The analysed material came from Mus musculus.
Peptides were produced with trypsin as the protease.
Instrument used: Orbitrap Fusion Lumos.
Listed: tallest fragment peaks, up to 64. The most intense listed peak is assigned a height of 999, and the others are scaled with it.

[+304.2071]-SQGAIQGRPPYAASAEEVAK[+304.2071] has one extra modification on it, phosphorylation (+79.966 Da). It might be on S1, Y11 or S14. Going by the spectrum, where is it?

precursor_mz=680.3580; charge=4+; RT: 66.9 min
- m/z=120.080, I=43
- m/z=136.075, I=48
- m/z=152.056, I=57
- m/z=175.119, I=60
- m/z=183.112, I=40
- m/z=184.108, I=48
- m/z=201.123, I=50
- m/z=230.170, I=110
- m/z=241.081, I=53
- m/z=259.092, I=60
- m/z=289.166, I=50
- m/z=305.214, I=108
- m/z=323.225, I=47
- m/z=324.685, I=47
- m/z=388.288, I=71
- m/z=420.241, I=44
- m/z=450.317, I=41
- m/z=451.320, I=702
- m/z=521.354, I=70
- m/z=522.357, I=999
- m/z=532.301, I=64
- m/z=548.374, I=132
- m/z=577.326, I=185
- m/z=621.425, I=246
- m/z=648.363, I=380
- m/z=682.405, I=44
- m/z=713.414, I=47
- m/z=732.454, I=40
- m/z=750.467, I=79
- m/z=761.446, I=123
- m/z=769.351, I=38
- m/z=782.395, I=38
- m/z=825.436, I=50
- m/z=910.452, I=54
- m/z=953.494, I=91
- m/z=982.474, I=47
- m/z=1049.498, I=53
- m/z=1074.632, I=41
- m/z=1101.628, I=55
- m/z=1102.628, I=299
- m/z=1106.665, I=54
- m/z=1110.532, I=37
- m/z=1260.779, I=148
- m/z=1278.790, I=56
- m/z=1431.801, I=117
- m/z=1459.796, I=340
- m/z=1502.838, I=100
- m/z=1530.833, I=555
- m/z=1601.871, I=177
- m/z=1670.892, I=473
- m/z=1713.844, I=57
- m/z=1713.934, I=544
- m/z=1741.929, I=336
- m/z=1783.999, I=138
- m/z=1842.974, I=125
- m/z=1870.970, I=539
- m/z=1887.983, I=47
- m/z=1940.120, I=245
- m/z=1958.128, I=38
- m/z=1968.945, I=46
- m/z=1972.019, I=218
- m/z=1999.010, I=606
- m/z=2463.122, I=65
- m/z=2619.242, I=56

Modification site S14, peptide [+304.2071]-SQGAIQGRPPYAAS[+79.9663]AEEVAK[+304.2071]. Judged by b11 at 1459.796, b12 at 1530.833 and b13 at 1601.871, the fit is to S14 and not to Y11. ion(s): b4 at 648.363, b11 at 1459.796 and b12 at 1530.833 | fits: S14 | does not fit: S1.

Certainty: high
Fragment assignments:
Imm-Y 136.08
int. EE-H2O 241.08
int. EE 259.09
intact tag 305.21
y1 451.32
y2 522.36
b3 577.33
y3 621.43
b4 648.36
y4-H2O 732.45
y4 750.47
b5 761.45
b17++ 1049.50
a8 1074.63
b8 1102.63
a11 1431.80
b11 1459.80
a12 1502.84
b12 1530.83
b13 1601.87
b14-H3PO4 1670.89
b15-H3PO4 1741.93
b16-H3PO4 1870.97
b16 1968.95